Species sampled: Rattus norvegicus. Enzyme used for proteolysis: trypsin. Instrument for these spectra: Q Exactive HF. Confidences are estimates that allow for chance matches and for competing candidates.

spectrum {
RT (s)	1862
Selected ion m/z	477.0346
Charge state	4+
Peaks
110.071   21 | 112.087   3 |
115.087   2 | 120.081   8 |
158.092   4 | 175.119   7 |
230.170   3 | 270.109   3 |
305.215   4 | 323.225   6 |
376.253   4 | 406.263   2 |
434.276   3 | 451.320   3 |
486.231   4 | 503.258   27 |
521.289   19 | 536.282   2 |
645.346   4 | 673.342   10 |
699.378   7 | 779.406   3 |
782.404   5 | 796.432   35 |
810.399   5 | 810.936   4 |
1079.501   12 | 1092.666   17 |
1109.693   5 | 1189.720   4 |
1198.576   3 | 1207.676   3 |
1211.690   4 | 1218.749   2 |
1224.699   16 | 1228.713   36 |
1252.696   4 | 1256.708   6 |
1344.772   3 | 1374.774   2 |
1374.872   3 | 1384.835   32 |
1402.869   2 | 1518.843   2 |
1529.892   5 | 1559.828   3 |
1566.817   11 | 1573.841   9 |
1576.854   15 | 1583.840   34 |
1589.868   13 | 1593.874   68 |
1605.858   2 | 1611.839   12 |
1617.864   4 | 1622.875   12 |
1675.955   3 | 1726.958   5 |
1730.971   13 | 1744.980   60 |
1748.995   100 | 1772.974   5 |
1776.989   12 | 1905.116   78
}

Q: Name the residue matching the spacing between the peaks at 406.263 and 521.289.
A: The interval measures 115.026 and matches aspartate (D), residue mass 115.027.

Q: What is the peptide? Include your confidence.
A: (+304.21)-TDK(+304.21)RPPVPSSGR (prob. 0.99)

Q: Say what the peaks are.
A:
112.087 → R-NH3 immonium
158.092 → y1-NH3
175.119 → y1
305.215 → tag ion
406.263 → b1
486.231 → y5-NH3
503.258 → y5
521.289 → b2
699.378 → y7
779.406 → y8-NH3
796.432 → y8
1092.666 → b4-NH3
1109.693 → b4
1189.720 → b5-NH3
1374.872 → a7
1384.835 → y10
1402.869 → b7
1905.116 → prec